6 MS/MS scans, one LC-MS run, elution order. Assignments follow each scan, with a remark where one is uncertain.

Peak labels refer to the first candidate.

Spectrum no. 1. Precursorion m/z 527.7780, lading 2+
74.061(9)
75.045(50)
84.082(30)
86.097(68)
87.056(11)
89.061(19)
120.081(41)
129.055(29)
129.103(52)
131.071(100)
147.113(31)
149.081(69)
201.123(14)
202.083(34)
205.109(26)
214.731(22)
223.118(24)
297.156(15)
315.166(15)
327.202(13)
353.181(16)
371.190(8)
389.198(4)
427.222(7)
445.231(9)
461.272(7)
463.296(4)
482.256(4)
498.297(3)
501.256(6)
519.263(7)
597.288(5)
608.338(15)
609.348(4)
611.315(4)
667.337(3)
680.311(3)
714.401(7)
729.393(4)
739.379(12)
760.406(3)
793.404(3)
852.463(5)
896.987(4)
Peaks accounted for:
147.11 y1 +K
461.27 y4 +SNI
608.34 y5 +F
739.38 y6 +M
852.46 y7 +L
202.08 b2 +SN
315.17 b3 +L
680.31 b6 +MFS
129.10 y1-H2O
297.16 b3-H2O
84.08 Imm-K-NH3
86.10 Imm-L/I
87.06 Imm-N
120.08 Imm-F
Peptide: SNLMFSNIK with an M+1 precursor
Confidence: 0.90
PTMs: none; Source protein: Uncharacterized protein (PF3D7_1319400, A0A5K1K826)

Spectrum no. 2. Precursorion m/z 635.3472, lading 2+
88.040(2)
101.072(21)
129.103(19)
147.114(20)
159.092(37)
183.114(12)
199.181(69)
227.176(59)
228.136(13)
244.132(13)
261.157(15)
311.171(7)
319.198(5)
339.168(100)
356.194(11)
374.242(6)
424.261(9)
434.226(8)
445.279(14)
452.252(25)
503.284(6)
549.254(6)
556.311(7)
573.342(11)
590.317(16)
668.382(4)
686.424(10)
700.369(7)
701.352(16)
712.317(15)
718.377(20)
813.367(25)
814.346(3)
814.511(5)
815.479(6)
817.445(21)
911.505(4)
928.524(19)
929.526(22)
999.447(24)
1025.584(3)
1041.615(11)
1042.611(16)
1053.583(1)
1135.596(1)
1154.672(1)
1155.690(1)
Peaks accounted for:
147.11 y1 +K
590.32 y5
261.16 b2 +FI
374.24 b3 +I
445.28 b4 +A
129.10 y1-H2O
244.13 y2-NH3
88.04 Imm-D
Peptide: FIIAYATDINK with an M+1 precursor
Confidence: 0.45
Close rivals: something unlisted (0.55)

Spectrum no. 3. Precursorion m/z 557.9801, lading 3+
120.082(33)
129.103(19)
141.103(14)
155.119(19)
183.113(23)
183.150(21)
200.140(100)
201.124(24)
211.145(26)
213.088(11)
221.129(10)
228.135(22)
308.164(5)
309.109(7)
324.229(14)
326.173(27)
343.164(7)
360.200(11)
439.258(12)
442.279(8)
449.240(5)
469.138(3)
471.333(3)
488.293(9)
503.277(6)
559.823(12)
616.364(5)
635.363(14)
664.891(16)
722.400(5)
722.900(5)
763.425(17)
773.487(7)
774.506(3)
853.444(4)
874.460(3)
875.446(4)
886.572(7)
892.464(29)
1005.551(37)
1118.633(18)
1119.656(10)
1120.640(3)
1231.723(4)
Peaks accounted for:
360.20 y3 +QGR
488.29 y4 +K
635.36 y5 +F
763.43 y6 +Q
892.46 y7 +E
1005.55 y8 +L
503.28 y8++
1118.63 y9 +L
559.82 y9++
1231.72 y10 +L
616.36 y10++
664.89 y11++ +P
722.40 y12++ +D
228.14 b2 +NI
343.16 b3 +D
874.46 y7-H2O
875.45 y7-NH3
200.14 a2
183.15 int PL-CO
211.15 int PL
213.09 int DP
324.23 int PLL
326.17 int IDP
439.26 int IDPL
120.08 Imm-F
722.90 y12++ isotope
Peptide: NIDPLLLEQFKQGR with an M+1 precursor
Confidence: 0.99
PTMs: none; Source protein: 40S ribosomal protein S8 (PF3D7_1408600, Q8IM10)

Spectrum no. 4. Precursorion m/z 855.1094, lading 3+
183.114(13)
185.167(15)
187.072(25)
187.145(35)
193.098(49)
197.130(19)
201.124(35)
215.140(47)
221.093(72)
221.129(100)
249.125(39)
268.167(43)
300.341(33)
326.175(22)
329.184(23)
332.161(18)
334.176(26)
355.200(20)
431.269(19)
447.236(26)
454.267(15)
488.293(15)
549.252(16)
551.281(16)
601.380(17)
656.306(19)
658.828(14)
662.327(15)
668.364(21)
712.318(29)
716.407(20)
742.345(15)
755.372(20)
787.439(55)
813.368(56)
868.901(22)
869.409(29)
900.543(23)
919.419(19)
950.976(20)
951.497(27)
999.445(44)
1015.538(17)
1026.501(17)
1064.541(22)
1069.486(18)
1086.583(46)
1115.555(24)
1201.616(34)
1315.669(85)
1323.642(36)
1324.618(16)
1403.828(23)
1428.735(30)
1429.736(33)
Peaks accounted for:
488.29 y4
601.38 y5 +I
716.41 y6 +D
787.44 y7 +A
900.54 y8 +I
1015.54 y9 +D
1086.58 y10 +A
1201.62 y11 +D
1315.67 y12 +N
1428.74 y13 +I
950.98 y18++
1064.54 y20++ +NL
221.09 b2 +GY
334.18 b3 +L
193.10 a2
329.18 int LTN
1429.74 y13 isotope
Peptide: GYLTNLNASSLINDADIADINKAR with an M+1 precursor
Confidence: 0.90
PTMs: none; Source protein: Pre-mRNA-processing factor 6, putative (PF3D7_1110200, Q8IIR0)

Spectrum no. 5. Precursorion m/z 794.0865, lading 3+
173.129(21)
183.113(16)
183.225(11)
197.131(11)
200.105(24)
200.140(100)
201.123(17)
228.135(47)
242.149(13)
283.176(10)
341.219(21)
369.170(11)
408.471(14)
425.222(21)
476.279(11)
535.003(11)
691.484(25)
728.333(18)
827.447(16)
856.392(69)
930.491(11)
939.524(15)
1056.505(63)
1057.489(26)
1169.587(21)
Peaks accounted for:
425.22 y3 +FMK
728.33 y6 +SSE
856.39 y8 +GA
1056.51 y10 +SL
1169.59 y11 +I
228.14 b2 +NI
341.22 b3 +L
939.52 b9
200.14 a2
173.13 int LS-CO
183.11 int LS-H2O
200.11 int AQ
201.12 int LS
242.15 int QI
Peptide: NILSNVNALAAQISLGASSEFMK with an M+2 precursor
Confidence: 0.90
PTMs: none; Source protein: Kelch domain-containing protein, putative (PF3D7_1468100, Q8IKF6)

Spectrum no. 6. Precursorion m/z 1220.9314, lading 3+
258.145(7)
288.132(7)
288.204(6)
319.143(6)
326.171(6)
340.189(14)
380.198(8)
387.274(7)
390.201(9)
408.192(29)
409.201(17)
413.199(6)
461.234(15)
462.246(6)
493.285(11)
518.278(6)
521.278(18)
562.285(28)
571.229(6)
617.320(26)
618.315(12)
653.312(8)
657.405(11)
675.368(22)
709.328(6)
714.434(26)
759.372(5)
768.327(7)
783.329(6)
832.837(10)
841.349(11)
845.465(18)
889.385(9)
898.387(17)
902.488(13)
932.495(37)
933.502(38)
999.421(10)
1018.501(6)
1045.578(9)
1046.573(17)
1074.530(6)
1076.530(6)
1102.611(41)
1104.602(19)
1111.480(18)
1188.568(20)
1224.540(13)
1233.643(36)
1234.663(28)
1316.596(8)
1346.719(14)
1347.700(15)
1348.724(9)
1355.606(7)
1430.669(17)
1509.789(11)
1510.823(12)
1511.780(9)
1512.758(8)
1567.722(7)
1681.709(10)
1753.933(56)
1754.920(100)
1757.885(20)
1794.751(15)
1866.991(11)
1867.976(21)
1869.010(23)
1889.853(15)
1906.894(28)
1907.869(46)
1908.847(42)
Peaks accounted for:
288.20 y2 +LR
387.27 y3 +V
657.41 y6 +GNV
714.43 y7 +G
845.47 y8 +M
932.50 y9 +S
1045.58 y10 +L
1102.61 y11 +G
1233.64 y12 +M
617.32 y12++
1346.72 y13 +I
1509.79 y14 +Y
1753.93 y16 +PF
1866.99 y17 +L
1104.60 y20++ +NNI
768.33 b7
1224.54 b11
1906.89 b17
1889.85 b17-NH3
258.15 int GLS
408.19 int PFY
521.28 int LPFY
933.50 y9 isotope
1046.57 y10 isotope
Peptide: DNNSSLHDNINNNNNILPFYIMGLSMGGNVVLR with an M+1 precursor
Confidence: 0.25
Close rivals: DNNSSLHDN(deam)INNNNNILPFYIMGLSMGGNVVLR (0.15); DNNSSLHDNINNN(deam)NNILPFYIMGLSMGGNVVLR (0.15); DNNSSLHDNINNNN(deam)NILPFYIMGLSMGGNVVLR (0.10); something unlisted (0.35)
The 1 Da shift has two readings: isotope or deamidation.

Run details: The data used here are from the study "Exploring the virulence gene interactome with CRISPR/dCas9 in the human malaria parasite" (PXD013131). Species of origin: Plasmodium falciparum 3D7. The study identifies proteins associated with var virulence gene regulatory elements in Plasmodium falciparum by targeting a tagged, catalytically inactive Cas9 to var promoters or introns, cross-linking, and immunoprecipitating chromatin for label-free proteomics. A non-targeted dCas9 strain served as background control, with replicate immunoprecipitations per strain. Formaldehyde cross-linked ring-stage parasites, nuclear chromatin sonicated, anti-HA immunoprecipitation of dCas9-3HA, on-bead trypsin/LysC digestion, C18 StageTip desalting; nanoLC-MS/MS data-dependent label-free on Q Exactive HF-X. Sample details: strain: 3D7. The peptides come from proteins digested with trypsin. Instrument = Q Exactive HF-X; fragmentation = HCD.